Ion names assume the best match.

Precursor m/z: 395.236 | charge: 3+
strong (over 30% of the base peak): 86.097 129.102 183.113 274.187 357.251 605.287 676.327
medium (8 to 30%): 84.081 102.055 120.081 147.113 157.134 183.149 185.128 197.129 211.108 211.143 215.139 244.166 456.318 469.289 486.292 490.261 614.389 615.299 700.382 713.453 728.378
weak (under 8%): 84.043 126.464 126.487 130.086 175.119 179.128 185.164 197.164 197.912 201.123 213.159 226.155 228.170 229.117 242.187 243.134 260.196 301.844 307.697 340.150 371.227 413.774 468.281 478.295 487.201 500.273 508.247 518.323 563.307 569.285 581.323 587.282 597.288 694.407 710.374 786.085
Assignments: imm(K-NH3) at 84.081, imm(L/I) at 86.097, a1 at 102.055, y1-H2O at 129.102, y1-NH3 at 130.086, y1 at 147.113, y3++ at 179.128, a2 at 201.123, b2-H2O at 211.108, y2-H2O at 226.155, b2 at 229.117, y2 at 244.166, y5++ at 307.697, b3-H2O at 340.150, y3 at 357.251, int KEL at 371.227, y7++ at 413.774, y4-H2O at 468.281, y8-H2O++ at 469.289, y8++ at 478.295, y4 at 486.292, y5 at 614.389, y6 at 713.453
Peptide: EVEIVKELPK (0.99)
Modifications: none | Calculated mass: 1182.6860 Da | Matched intensity: 46% | Backbone bonds with an ion: 8 of 9 | Protein: Rhodanese domain-containing protein (SMACR_02292, A0A8S8ZIZ9) | Stretches of unproven order: E1-V2

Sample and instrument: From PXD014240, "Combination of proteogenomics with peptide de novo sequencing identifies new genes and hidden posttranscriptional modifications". The sample originates from Sordaria macrospora. Experimental condition: strain: R19027 (wild type); genotype: wild type; genome: PRJNA391581; material: mycelium; time: 7 days; medium: BMM liquid medium; method: trypsin digestion, pH 8. Digestion protease: trypsin.